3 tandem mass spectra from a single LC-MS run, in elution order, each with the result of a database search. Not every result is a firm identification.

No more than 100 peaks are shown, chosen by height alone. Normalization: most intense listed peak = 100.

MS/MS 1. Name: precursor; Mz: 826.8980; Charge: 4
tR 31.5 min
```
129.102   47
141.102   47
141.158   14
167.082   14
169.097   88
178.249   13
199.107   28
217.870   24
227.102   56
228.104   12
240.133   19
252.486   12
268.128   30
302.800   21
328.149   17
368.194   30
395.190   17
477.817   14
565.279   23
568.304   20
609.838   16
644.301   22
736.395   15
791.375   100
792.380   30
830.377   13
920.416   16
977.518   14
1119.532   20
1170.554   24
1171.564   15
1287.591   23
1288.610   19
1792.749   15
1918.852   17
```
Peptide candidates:
* ESKEEPKAEAAPAPSTPEPAPAAQEPETSTEK (0.60)
* other (0.40)
Observed mass: 3303.563 Da
Ions assigned: y5 565.279, y7 791.375, y8 920.416, y12 1287.591, y12^2 644.301, b11 1170.554, y1-H2O 129.102, b3-NH3 328.149, int AAP 240.133, int PAAQ 368.194, int PEPA 395.190, int PKAEAA 568.304, y7+i 792.380, b11+i 1171.564

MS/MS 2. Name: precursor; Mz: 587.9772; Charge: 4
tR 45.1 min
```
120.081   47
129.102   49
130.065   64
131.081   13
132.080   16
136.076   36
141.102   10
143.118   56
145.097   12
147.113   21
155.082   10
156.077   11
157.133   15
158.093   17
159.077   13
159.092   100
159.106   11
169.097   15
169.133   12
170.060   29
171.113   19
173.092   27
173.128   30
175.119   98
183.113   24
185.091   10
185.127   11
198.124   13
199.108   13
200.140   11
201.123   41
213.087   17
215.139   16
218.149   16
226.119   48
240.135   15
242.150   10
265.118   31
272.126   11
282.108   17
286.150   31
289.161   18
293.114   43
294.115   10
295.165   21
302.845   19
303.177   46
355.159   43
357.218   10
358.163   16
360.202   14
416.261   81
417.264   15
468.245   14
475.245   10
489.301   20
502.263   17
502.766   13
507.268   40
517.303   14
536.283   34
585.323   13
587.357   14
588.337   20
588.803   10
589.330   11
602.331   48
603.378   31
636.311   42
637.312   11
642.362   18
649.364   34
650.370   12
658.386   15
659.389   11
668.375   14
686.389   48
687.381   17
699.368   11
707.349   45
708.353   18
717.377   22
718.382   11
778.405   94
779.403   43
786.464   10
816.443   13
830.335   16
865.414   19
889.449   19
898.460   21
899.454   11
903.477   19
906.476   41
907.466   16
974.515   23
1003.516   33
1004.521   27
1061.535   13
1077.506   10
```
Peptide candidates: unknown
Observed mass: 2347.880 Da

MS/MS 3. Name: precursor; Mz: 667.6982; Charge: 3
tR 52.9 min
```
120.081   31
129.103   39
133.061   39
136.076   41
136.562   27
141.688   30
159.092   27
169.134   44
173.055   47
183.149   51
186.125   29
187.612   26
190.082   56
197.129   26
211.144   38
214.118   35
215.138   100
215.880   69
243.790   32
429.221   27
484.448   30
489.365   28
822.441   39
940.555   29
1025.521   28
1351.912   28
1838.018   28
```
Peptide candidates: none found
Observed mass: 2000.073 Da

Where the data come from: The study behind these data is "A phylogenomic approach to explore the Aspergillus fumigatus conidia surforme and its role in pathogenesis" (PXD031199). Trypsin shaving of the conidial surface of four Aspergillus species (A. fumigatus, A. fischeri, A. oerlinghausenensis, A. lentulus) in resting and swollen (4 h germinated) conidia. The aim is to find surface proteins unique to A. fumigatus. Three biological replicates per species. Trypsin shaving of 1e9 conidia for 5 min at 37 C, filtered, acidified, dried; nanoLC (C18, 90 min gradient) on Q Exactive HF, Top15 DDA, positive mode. Conditions of this sample: material: conidial surface peptides (trypsin shaving); medium: potato dextrose agar. Digestion of the proteins employed trypsin. Spectra were acquired on Q Exactive HF.